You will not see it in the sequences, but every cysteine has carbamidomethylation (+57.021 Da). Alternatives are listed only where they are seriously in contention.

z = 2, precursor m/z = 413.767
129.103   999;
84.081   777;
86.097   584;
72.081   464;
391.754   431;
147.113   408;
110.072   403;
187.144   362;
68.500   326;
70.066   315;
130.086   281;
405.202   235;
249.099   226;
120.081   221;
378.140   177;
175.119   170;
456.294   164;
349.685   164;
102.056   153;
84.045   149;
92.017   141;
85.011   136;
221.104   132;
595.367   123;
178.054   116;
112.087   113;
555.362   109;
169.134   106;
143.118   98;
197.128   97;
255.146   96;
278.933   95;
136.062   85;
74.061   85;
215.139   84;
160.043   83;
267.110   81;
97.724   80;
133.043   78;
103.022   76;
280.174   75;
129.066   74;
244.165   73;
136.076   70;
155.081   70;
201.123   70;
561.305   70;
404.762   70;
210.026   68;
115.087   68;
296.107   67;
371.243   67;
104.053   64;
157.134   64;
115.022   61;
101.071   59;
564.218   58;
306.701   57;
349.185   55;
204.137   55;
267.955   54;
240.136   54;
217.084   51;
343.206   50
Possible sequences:
* TIRIAPR | 99%
PTMs: none
Chemical formula: C36H67N13O9
Theoretical neutral mass: 825.5185 Da
Matched intensity: 24%
Bonds covered: 5 of 6
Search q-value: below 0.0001
Neutral mass: 825.519 Da
Order not fixed by the main ion series: T1-I2
Matched peaks:
  86.097 Imm-L/I
  187.144 a2
  70.066 Imm-P
  175.119 y1
  456.294 y4
  595.367 y5-NH3
  112.087 Imm-R-NH3
  555.362 b5
  197.128 b2-H2O
  255.146 y2-NH3
  74.061 a1
  215.139 b2
  404.762 prec-H2O^2
  371.243 b3
  306.701 y5^2
  343.206 y3

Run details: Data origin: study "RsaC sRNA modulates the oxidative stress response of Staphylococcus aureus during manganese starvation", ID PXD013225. Material from Staphylococcus aureus was analysed. Sample details: material: cytoplasmic proteins; method: label-free nanoLC-MS/MS. The protein sample was treated with trypsin for digestion.